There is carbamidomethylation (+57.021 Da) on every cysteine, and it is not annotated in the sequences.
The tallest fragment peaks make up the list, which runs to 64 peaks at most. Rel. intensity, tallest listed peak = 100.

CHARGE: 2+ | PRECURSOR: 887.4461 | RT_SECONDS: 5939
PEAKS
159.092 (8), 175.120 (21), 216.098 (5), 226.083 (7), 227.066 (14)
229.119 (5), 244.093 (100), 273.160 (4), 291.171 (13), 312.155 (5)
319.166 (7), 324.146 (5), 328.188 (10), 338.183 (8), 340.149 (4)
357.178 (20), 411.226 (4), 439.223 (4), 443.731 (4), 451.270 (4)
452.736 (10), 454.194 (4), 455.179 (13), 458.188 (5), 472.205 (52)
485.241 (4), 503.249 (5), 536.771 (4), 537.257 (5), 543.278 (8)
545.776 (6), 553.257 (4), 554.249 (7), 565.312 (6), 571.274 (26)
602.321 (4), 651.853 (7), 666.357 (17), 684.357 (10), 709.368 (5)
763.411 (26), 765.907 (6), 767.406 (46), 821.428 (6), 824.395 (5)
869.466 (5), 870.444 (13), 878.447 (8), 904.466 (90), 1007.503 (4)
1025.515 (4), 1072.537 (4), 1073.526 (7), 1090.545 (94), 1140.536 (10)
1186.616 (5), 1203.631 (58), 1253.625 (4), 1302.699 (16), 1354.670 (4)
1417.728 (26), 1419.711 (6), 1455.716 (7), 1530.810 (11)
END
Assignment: DQLDVLWHTTNLYR
Estimated confidence: 90%
Runners-up: none
Mods: none; Calculated monoisotopic mass: 1772.8846 Da; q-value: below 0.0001; Organism: Bombyx mori; Measured neutral mass: 1772.878 Da
Peaks accounted for: 175.12: y1 | 338.18: y2 | 451.27: y3 | 565.31: y4 | 666.36: y5 | 767.41: y6 | 904.47: y7 | 452.74: y7²⁺ | 1090.55: y8 | 545.78: y8²⁺ | 1203.63: y9 | 602.32: y9²⁺ | 1302.70: y10 | 651.85: y10²⁺ | 1417.73: y11 | 709.37: y11²⁺ | 1530.81: y12 | 765.91: y12²⁺ | 244.09: b2 | 357.18: b3 | 472.21: b4 | 571.27: b5 | 684.36: b6 | 870.44: b7 | 1007.50: b8 | 443.73: y7-H2O²⁺ | 1072.54: y8-H2O | 1073.53: y8-NH3 | 536.77: y8-H2O²⁺ | 821.43: y13-NH3²⁺ | 226.08: b2-H2O | 227.07: b2-NH3 | 340.15: b3-NH3 | 454.19: b4-H2O | 455.18: b4-NH3 | 553.26: b5-H2O | 554.25: b5-NH3 | 216.10: a2 | 543.28: a5 | 878.45: p-H2O²⁺ | 229.12: int. LD | 324.15: int. WH | 328.19: int. LDV | 159.09: imm W

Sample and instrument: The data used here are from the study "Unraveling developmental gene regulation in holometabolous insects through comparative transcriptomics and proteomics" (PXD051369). The specimen is from Bombyx mori. Recorded for this sample: material: whole animal; time: pupa, day 3 post-pupation; stage: pupa. Protease used: trypsin. Acquisition: HCD on Orbitrap Exploris 480.